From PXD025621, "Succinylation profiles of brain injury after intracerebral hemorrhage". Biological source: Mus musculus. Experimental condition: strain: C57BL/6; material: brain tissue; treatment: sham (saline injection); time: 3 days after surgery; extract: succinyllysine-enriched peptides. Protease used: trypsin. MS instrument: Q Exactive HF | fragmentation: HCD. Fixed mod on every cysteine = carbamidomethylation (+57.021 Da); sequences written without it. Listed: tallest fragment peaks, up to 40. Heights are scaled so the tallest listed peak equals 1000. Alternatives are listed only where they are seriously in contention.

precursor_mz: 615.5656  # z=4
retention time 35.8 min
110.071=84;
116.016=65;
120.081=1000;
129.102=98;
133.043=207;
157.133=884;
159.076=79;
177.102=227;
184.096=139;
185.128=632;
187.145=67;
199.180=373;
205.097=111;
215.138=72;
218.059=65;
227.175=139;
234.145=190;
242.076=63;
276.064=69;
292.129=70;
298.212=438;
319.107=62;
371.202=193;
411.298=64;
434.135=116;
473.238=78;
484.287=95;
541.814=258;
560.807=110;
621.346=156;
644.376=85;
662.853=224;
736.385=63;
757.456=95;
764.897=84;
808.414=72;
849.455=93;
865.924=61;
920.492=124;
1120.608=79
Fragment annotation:
ion	m/z
imm. F	120.081
a2	157.133
b2	185.128
b3	298.212
int. IL-CO	199.180
y3-H2O 2+	177.102
y11 2+	662.853
imm. C(cam)	133.043
y3	371.202
y2	234.145
y5	621.346
int. IL	227.175
y7	920.492
int. TGCD	434.135
int. GF	205.097
y9 2+	560.807
y1-H2O	129.102
y4	484.287
y6	849.455
imm. H	110.071
y13 2+	764.897
int. TG	159.076
y9	1120.608
int. IT	215.138
y14 2+	808.414
int. SGF	292.129
int. CD	276.064
int. IT-CO	187.145
int. GC	218.059
b4	411.298
y12 2+	736.385
int. TGC	319.107
y15 2+	865.924
Rank 1: AILITGCDSGFGFSLAK(succ)HLHSK, 0.99
Modified residues: succinylation on K17; Precursor mass error: +0.7 ppm; Intensity explained: 89%; Cleavages seen: 15 of 21; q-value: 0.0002; Measured neutral mass: 2458.233 Da; Stretches of unproven order: A1-I2, T5-C7, G12-F13, S14-L15, S21-K22